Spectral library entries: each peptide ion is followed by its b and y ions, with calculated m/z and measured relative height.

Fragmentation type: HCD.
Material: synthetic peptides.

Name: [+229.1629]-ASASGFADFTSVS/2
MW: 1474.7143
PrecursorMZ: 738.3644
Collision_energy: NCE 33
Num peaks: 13
205.118 5 y2
301.207 2 b1
388.239 3 b2
393.198 1 y4
459.276 7 b3
546.308 10 b4
603.330 33 b5
750.398 29 b6
821.435 26 b7
936.462 100 b8
1083.531 12 b9
1184.578 3 b10
1271.611 2 b11

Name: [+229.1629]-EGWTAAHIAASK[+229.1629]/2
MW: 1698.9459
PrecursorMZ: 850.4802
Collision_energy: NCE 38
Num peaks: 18
359.213 33 b1
376.276 46 y1
416.234 38 b2
463.308 49 y2
534.345 39 y3
602.314 30 b3
605.382 100 y4
703.361 36 b4
718.466 53 y5
774.398 61 b5
845.435 97 b6
855.525 38 y6
926.562 29 y7
982.494 75 b7
997.599 19 y8
1095.578 30 b8
1098.647 14 y9
1166.616 17 b9

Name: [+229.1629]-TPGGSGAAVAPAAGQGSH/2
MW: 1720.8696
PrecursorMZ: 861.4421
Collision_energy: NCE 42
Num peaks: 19
156.077 100 y1
243.109 25 y2
300.130 25 y3
331.218 53 b1
428.189 4 y4
485.210 15 y5
485.292 4 b3
542.314 5 b4
556.247 10 y6
627.284 3 y7
629.346 5 b5
686.367 16 b6
724.337 12 y8
757.404 31 b7
795.374 4 y9
828.441 50 b8
927.510 23 b9
998.547 13 b10
1166.637 1 b12

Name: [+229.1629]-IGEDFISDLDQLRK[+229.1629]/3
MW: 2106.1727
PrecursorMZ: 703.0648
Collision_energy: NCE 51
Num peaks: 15
323.234 2 y3(2+)
343.254 25 b1
376.276 45 y1
387.263 11 y4(2+)
400.276 13 b2
501.319 13 y6(2+)
529.318 18 b3
532.377 2 y2
644.345 100 b4
773.519 7 y4
791.414 17 b5
904.498 2 b6
1001.630 3 y6
1106.557 5 b8
1203.689 2 y8